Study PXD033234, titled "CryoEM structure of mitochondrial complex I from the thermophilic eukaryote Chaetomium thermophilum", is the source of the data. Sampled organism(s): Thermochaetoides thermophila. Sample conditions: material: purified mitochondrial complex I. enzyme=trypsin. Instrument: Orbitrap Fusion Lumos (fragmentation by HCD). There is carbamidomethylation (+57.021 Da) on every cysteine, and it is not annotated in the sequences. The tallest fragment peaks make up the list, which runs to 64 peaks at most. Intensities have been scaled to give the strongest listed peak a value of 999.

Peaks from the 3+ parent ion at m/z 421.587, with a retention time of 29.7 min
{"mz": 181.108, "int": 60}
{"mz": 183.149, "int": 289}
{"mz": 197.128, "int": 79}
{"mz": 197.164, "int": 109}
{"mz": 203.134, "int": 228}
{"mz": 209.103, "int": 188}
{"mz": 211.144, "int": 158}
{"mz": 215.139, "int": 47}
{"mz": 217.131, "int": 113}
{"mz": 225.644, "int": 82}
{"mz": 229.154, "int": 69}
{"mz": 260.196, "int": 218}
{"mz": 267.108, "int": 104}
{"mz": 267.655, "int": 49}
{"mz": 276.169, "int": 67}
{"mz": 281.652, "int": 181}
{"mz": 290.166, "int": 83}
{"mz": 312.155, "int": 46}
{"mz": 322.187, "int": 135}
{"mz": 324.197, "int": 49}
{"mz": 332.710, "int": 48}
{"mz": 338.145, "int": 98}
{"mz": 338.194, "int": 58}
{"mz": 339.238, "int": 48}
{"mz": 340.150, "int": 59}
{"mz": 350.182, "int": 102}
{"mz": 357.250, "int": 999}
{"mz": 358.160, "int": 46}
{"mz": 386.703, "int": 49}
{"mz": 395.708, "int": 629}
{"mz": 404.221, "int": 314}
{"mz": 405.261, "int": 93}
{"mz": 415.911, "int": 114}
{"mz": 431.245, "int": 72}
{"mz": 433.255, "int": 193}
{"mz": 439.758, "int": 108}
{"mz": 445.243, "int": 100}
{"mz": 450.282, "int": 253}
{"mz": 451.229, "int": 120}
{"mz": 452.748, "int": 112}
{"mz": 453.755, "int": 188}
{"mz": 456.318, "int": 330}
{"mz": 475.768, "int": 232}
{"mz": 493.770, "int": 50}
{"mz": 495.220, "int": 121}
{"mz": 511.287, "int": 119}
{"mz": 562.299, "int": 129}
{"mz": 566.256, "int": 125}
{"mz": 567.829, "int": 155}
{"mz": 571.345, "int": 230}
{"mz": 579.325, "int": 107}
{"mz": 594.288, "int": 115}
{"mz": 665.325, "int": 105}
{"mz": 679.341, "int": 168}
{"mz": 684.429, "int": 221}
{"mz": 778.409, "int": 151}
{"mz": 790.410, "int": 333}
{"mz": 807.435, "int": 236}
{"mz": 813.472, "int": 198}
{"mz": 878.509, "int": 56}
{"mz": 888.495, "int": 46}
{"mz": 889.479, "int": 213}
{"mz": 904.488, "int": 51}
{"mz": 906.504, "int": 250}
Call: KLAHELDVPLK (high)
Monoisotopic mass: 1261.7394 Da | Backbone bonds with an ion: 9 of 10 | Taxon: Chaetomium thermophilum | Precursor neutral mass: 1261.739 Da | Stretches of unproven order: L10-K11
Peaks accounted for: 357.250: y3+, 395.708: b7-NH3++, 790.410: b7-NH3+, 456.318: y4+, 404.221: b7++, 183.149: internal PL-CO, 450.282: b4+, 906.504: b8+, 807.435: b7+, 475.768: y8++, 571.345: y5+, 684.429: y6+, 260.196: y2+, 889.479: b8-NH3+, 813.472: y7+, 433.255: b4-NH3+, 209.103: internal AH, 453.755: b8++, 281.652: b5-NH3++, 211.144: internal PL, 567.829: y10++, 322.187: internal LAH, 562.299: b5-NH3+, 495.220: internal HELD, 451.229: internal LAHE, 511.287: y9++, 415.911: p-NH3+++, 217.131: b4-NH3++, 579.325: b5+, 267.108: internal HE, 445.243: b8-NH3++, 338.145: internal AHE, 290.166: b5++, 225.644: b4++, 197.128: internal VP, 181.108: internal AH-CO, 340.150: internal ELD-H2O, 338.194: b6-NH3++, 878.509: a8+, 493.770: b9-NH3++, 339.238: y3-H2O+, 888.495: b8-H2O+, 358.160: internal ELD, 312.155: internal DVP